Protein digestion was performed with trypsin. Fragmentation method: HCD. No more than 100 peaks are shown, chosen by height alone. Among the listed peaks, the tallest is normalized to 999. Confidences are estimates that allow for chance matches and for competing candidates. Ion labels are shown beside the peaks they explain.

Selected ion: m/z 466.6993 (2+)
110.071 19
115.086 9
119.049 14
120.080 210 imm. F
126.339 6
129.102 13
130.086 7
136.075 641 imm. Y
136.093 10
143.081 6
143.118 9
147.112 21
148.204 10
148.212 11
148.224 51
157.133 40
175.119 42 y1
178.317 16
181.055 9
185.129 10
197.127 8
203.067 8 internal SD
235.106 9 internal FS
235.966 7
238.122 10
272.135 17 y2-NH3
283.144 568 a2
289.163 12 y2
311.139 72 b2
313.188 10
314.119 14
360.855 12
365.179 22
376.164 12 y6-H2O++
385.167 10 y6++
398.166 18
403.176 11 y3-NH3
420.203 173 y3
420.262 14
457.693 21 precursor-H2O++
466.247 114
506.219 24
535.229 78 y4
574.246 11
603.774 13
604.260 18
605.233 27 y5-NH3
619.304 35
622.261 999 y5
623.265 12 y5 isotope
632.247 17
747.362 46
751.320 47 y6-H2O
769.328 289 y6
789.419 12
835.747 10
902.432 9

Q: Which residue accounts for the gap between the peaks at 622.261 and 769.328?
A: The difference is 147.067, which corresponds to phenylalanine (F), residue mass 147.068.

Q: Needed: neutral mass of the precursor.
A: 931.384 Da, found by subtracting 1.00728 from the m/z and multiplying the difference by 2.

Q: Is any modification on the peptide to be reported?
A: No, nothing to report.

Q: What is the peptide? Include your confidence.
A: {"YFSDMNR": "almost certain, 99%"}